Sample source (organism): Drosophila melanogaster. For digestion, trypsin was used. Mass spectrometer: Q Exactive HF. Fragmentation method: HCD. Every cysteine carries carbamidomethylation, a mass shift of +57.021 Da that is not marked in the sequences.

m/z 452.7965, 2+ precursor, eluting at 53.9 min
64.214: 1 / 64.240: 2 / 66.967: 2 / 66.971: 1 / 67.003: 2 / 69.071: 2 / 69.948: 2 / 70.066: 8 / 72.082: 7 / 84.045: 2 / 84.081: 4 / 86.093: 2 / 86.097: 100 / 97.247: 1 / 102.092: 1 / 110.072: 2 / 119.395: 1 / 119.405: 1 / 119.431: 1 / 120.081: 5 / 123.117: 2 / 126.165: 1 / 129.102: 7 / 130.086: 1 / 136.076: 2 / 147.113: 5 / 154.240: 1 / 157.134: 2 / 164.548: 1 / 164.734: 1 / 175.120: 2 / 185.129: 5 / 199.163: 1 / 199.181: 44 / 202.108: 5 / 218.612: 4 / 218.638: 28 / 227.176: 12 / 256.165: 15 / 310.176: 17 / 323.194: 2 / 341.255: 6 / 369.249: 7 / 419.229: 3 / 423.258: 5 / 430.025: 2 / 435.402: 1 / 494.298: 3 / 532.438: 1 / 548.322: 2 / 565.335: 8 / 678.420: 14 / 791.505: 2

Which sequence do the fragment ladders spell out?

A precursor at m/z 452.7965 with charge 2+ means a neutral mass of 903.578 Da.

y-ion series, C-terminus onward, starting at 19.018 (water plus a proton):
y1 147.113: +128.095 = K
y2 310.176: +163.063 = Y
y3 423.258: +113.082 = L/I
y4 494.298: +71.040 = A
y5 565.335: +71.037 = A
y6 678.420: +113.085 = L/I
y7 791.505: +113.085 = L/I
From: last y ion; to: whole peptide (MH+); difference: 113.08 = L/I

IIIAAIYK is the matched peptide, and its calculated mass is 903.579 Da. The mass differences alone cannot distinguish L from I.

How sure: almost certain, 99%
Peak annotations: immonium L/I (86.097); a2 (199.181); y2 (310.176); int. IAA (256.165); y6 (678.420); b2 (227.176); y5 (565.335); y1-18 (129.102); int. IIAA (369.249); int. IA (185.129); y1 (147.113); y3 (423.258); immonium K-17 (84.081); y4 (494.298); int. AAIY (419.229); int. IA-28 (157.134); y7 (791.505); immonium Y (136.076); y1-17 (130.086)